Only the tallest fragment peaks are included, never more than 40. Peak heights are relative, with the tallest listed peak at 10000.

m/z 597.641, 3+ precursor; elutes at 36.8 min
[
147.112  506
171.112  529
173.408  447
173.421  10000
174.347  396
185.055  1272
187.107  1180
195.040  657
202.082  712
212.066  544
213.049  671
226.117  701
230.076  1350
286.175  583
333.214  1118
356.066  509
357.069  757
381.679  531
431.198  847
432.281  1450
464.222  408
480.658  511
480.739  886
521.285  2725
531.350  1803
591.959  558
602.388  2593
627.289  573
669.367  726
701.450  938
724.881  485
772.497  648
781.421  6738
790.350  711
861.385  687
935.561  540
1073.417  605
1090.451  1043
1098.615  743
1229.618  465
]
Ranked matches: {"DNPQTHYYAVAVVK[+58.0055]K": "fair"}
Measured neutral mass: 1789.901 Da
Peak assignments: 147.112 y_1, 333.214 y_2, 432.281 y_3, 531.350 y_4, 602.388 y_5, 701.450 y_6, 772.497 y_7, 935.561 y_8, 1098.615 y_9, 781.421 y_13++, 521.285 y_13+++, 230.076 b_2, 1090.451 b_9, 212.066 b_2-H2O, 213.049 b_2-NH3, 1073.417 b_9-NH3, 202.082 a_2, 591.959 precursor-NH3+++, 171.112 int. AV, 226.117 int. PQ, 286.175 int. VK[+58.0055], 464.222 int. PQTH, 627.289 int. PQTHY, 790.350 int. PQTHYY

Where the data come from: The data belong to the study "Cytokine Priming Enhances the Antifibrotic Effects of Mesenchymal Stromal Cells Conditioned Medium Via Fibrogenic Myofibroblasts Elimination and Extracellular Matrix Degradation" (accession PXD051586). Species of origin: Homo sapiens. Conditions of this sample: strain: adipose-derived mesenchymal stromal cells; material: conditioned medium; treatment: none (resting); extract: proteins retained on 3 kDa filter. Proteolysis was carried out with trypsin. The mass spectrometer used for acquisition was Orbitrap Fusion.